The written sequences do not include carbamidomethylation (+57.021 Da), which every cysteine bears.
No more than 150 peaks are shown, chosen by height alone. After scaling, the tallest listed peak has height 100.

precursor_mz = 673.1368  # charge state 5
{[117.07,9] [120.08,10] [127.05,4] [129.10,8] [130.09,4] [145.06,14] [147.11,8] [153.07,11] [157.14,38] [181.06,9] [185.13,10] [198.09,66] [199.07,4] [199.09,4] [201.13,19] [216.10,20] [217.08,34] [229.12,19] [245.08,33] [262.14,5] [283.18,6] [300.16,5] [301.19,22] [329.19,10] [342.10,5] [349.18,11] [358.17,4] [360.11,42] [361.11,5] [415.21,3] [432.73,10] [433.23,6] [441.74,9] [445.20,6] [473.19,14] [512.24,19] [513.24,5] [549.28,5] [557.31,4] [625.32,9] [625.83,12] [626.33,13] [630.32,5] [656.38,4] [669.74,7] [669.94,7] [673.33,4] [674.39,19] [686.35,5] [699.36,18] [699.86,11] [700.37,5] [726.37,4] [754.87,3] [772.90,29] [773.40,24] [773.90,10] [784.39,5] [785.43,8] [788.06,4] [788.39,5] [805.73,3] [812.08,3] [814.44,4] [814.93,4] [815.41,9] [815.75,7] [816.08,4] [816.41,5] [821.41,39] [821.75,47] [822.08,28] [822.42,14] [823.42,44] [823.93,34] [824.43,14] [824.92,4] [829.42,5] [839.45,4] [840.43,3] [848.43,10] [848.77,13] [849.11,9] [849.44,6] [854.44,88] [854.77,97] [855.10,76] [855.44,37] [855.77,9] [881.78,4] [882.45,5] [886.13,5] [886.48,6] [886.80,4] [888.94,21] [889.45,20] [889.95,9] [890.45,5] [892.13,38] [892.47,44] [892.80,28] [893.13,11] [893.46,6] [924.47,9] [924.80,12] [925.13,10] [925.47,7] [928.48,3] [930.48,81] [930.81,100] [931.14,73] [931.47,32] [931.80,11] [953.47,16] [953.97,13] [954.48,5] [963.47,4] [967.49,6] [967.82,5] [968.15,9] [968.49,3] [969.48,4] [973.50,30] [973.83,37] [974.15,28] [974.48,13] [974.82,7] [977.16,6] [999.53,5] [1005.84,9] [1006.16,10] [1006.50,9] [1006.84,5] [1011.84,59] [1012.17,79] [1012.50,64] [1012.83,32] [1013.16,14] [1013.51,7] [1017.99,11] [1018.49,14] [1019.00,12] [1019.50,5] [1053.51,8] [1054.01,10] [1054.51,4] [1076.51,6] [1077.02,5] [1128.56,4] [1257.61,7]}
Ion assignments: 147.11 (y1) | 262.14 (y2) | 349.18 (y3) | 512.24 (y4) | 625.32 (y5) | 441.74 (y7++) | 625.83 (y10++) | 699.36 (y11++) | 772.90 (y12++) | 823.42 (y13++) | 549.28 (y13+++) | 888.94 (y14++) | 953.47 (y15++) | 1017.99 (y16++) | 1053.51 (y17++) | 821.41 (y20+++) | 854.44 (y21+++) | 892.13 (y22+++) | 930.48 (y23+++) | 973.50 (y24+++) | 1011.84 (y25+++) | 145.06 (b2) | 216.10 (b3) | 329.19 (b4) | 129.10 (y1-H2O) | 130.09 (y1-NH3) | 432.73 (y7-H2O++) | 127.05 (b2-H2O) | 198.09 (b3-H2O) | 784.39 (b15-H2O++) | 117.07 (a2) | 301.19 (a4) | 157.14 (internal AI-CO) | 185.13 (internal AI) | 201.13 (internal VT) | 217.08 (internal DE-CO) | 229.12 (internal ID) | 245.08 (internal DE) | 300.16 (internal AID) | 342.10 (internal DED-H2O) | 358.17 (internal IDE) | 360.11 (internal DED) | 473.19 (internal IDED) | 626.33 (internal PRDEK) | 120.08 (imm(F)) | 199.09 (b3-H2O iso1) | 361.11 (internal DED iso1) | 433.23 (y7-H2O++ iso1) | 513.24 (y4 iso1) | 699.86 (y11++ iso1) | 700.37 (y11++ iso2) | 773.40 (y12++ iso1) | 773.90 (y12++ iso2) | 821.75 (y20+++ iso1) | 822.08 (y20+++ iso2) | 822.42 (y20+++ iso3) | 823.93 (y13++ iso1) | 824.43 (y13++ iso2) | 824.92 (y13++ iso3) | 854.77 (y21+++ iso1) | 855.10 (y21+++ iso2) | 855.44 (y21+++ iso3) | 889.45 (y14++ iso1) | 889.95 (y14++ iso2) | 890.45 (y14++ iso3) | 892.47 (y22+++ iso1) | 892.80 (y22+++ iso2) | 893.13 (y22+++ iso3) | 930.81 (y23+++ iso1) | 931.14 (y23+++ iso2) | 931.47 (y23+++ iso3) | 953.97 (y15++ iso1) | 954.48 (y15++ iso2) | 973.83 (y24+++ iso1) | 974.15 (y24+++ iso2) | 974.48 (y24+++ iso3) | 1012.17 (y25+++ iso1) | 1012.50 (y25+++ iso2) | 1012.83 (y25+++ iso3) | 1018.49 (y16++ iso1) | 1019.00 (y16++ iso2) | 1019.50 (y16++ iso3) | 1054.01 (y17++ iso1) | 1054.51 (y17++ iso2)
Best hit: GSAIDEDIVTRVAEEMTFFPRDEKIYSDK 99%
Calculated mass: 3360.6184 Da | Error: +8.7 ppm | Matched intensity: 83% | Cleavages seen: 22 of 28 | Protein: Torsin-1B (TOR1B, O14657) | Location: 296-324 | Organism: Homo sapiens | Stretches of unproven order: G1-S2, T10-V12, P20-D22, E23-K24

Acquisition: The sample analysed here came from Homo sapiens. Digest: trypsin. Fragmentation technique: HCD.